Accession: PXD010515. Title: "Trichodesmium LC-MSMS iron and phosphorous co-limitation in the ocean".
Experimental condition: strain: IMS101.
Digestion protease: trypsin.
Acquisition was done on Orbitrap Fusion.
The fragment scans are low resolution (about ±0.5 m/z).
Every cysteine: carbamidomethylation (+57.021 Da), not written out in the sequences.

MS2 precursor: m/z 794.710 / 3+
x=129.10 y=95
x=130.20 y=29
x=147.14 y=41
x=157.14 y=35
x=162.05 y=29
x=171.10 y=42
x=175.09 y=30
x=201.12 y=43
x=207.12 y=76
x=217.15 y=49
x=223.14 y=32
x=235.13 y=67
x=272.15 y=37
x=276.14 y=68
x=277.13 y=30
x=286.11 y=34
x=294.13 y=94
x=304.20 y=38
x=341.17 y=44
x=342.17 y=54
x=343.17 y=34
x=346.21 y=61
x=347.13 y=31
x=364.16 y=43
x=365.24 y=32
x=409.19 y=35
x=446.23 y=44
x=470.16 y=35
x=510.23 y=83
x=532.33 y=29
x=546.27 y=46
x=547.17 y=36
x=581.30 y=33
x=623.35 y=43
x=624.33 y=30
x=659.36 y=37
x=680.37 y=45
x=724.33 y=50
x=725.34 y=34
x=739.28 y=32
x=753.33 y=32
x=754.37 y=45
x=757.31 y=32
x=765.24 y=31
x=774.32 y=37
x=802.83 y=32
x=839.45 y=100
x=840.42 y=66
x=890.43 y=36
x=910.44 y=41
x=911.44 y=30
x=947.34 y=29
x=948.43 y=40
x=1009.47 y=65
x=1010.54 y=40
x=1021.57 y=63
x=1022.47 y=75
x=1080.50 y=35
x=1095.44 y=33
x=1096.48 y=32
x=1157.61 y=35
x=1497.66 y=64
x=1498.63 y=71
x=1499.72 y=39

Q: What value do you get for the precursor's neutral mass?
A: 2381.108 Da, which is the difference m/z − 1.00728 multiplied by 3.

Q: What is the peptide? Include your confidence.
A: FSSNSSFKPEDFGLDTITDFK
Confidence in the match: high
Runners-up: none

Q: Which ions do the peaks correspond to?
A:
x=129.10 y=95 y1-H2O+
x=130.20 y=29 unknown
x=147.14 y=41 y1+
x=157.14 y=35 unknown
x=162.05 y=29 b3++
x=171.10 y=42 unknown
x=175.09 y=30 unknown
x=201.12 y=43 unknown
x=207.12 y=76 a2+
x=217.15 y=49 unknown
x=223.14 y=32 unknown
x=235.13 y=67 b2+
x=272.15 y=37 unknown
x=276.14 y=68 y2-H2O+
x=277.13 y=30 unknown
x=286.11 y=34 unknown
x=294.13 y=94 y2+
x=304.20 y=38 unknown
x=341.17 y=44 unknown
x=342.17 y=54 unknown
x=343.17 y=34 unknown
x=346.21 y=61 unknown
x=347.13 y=31 unknown
x=364.16 y=43 unknown
x=365.24 y=32 unknown
x=409.19 y=35 y3+
x=446.23 y=44 unknown
x=470.16 y=35 unknown
x=510.23 y=83 y4+
x=532.33 y=29 unknown
x=546.27 y=46 unknown
x=547.17 y=36 unknown
x=581.30 y=33 unknown
x=623.35 y=43 y5+
x=624.33 y=30 unknown
x=659.36 y=37 unknown
x=680.37 y=45 unknown
x=724.33 y=50 y6+
x=725.34 y=34 unknown
x=739.28 y=32 b7-H2O+
x=753.33 y=32 unknown
x=754.37 y=45 unknown
x=757.31 y=32 b7+
x=765.24 y=31 unknown
x=774.32 y=37 unknown
x=802.83 y=32 unknown
x=839.45 y=100 y7+
x=840.42 y=66 y7+ 13C
x=890.43 y=36 unknown
x=910.44 y=41 unknown
x=911.44 y=30 unknown
x=947.34 y=29 unknown
x=948.43 y=40 unknown
x=1009.47 y=65 y9+
x=1010.54 y=40 y9+ 13C
x=1021.57 y=63 unknown
x=1022.47 y=75 unknown
x=1080.50 y=35 unknown
x=1095.44 y=33 unknown
x=1096.48 y=32 unknown
x=1157.61 y=35 unknown
x=1497.66 y=64 y13+
x=1498.63 y=71 y13+ 13C
x=1499.72 y=39 unknown

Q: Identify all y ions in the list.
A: y1, y2, y3, y4, y5, y6, y7, y9 and y13.

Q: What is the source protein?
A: Hemolysin-type calcium-binding region (Tery_1450, Q115T4), residues 807 to 827.

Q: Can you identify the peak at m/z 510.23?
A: The identity of the m/z 510.23 peak is y4+: the last 4 residues (TDFK), charge 1+.

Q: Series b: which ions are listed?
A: b2, b3 and b7.